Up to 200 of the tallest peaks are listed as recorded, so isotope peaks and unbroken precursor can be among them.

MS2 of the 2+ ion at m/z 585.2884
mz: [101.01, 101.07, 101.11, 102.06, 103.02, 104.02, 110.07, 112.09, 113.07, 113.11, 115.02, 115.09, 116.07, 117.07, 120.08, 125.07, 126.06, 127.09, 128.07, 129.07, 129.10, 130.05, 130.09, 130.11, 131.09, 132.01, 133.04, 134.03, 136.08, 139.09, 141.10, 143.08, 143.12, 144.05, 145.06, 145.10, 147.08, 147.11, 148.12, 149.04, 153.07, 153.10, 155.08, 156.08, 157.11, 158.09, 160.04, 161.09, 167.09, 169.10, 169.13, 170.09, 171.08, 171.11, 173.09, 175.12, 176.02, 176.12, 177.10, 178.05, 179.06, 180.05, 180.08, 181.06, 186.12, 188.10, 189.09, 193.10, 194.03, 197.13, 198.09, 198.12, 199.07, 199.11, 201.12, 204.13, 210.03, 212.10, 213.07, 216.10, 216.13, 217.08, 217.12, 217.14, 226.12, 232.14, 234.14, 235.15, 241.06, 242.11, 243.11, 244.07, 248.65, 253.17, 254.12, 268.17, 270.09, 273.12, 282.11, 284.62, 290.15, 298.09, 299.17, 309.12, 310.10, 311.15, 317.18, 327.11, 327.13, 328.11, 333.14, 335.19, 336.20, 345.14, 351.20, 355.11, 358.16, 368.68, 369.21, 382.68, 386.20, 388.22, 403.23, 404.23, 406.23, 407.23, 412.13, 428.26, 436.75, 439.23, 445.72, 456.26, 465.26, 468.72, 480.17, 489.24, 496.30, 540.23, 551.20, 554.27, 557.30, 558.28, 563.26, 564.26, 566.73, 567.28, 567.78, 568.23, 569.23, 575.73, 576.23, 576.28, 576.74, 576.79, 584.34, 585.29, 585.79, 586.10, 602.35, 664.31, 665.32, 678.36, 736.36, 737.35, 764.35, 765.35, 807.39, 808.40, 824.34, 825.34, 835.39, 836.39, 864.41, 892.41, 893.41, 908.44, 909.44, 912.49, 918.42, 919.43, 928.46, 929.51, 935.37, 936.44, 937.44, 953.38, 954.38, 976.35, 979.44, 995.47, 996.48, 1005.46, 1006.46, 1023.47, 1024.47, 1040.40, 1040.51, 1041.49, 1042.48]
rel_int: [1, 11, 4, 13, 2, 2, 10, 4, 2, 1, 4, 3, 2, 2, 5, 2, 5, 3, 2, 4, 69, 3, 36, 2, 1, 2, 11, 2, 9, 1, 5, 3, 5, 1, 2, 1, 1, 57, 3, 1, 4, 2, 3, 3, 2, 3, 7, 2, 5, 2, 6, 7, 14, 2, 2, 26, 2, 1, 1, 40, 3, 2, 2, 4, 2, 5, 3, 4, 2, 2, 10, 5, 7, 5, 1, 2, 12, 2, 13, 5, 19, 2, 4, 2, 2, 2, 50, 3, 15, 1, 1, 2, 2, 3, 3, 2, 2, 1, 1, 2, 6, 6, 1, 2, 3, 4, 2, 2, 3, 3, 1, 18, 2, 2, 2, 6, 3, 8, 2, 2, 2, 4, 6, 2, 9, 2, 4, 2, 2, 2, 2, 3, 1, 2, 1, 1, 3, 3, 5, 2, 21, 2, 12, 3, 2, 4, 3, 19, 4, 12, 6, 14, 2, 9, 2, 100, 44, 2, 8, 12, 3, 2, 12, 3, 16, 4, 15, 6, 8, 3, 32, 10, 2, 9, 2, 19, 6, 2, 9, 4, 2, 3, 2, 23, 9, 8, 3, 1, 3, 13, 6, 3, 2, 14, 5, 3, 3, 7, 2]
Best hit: C(+39.99)PGGGRPVATSK, more likely than not, 75%
Observed mass: 1168.562 Da
Matched peaks:
  101.11 K immonium
  112.09 R-NH3 immonium
  127.09 internal PG-CO
  129.10 y1-H2O
  130.09 y1-NH3
  130.11 y1-H2O isotope
  131.09 y1-NH3 isotope
  143.12 internal VA-CO
  145.10 internal AT-CO
  147.11 y1
  148.12 y1 isotope
  155.08 internal PG
  161.09 internal TS-CO
  169.13 internal PV-CO
  171.08 internal TS-H2O
  171.11 internal VA
  173.09 internal AT
  189.09 internal TS
  197.13 internal PV
  212.10 internal PGG
  213.07 a2
  216.13 y2-H2O
  217.12 y2-NH3
  217.14 y2-H2O isotope
  234.14 y2
  235.15 y2 isotope
  241.06 b2
  268.17 internal PVA
  270.09 a3
  284.62 b6 2+
  298.09 b3
  317.18 y3-H2O
  327.11 a4
  333.14 b7 2+
  335.19 y3
  336.20 y3 isotope
  355.11 b4
  369.21 internal PVAT
  382.68 b8 2+
  388.22 y4-H2O
  406.23 y4
  407.23 y4 isotope
  412.13 b5
  436.75 y9 2+
  456.26 y10-H2O 2+
  465.26 y10 2+
  468.72 b10 2+
  540.23 a6
  551.20 b6-NH3
  568.23 b6
  569.23 b6 isotope
  576.28 prec-H2O 2+
  576.79 prec-H2O 2+ isotope
  585.29 prec 2+
  585.79 prec 2+ isotope
  602.35 y6
  736.36 a8
  737.35 a8 isotope
  764.35 b8
  765.35 b8 isotope
  807.39 a9
  808.40 a9 isotope
  835.39 b9
  836.39 b9 isotope
  908.44 a10
  909.44 a10 isotope
  912.49 y10-NH3
  918.42 b10-H2O
  919.43 b10-H2O isotope
  929.51 y10
  936.44 b10
  937.44 b10 isotope
  995.47 a11
  996.48 a11 isotope
  1005.46 b11-H2O
  1006.46 b11-H2O isotope
  1023.47 b11
  1024.47 b11 isotope

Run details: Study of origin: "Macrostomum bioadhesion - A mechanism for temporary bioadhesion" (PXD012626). The analysed material came from Macrostomum lignano. The sample: strain: DV1; material: adhesive footprints. Digestion: trypsin. The instrument in this experiment was Q Exactive; ions were fragmented by HCD.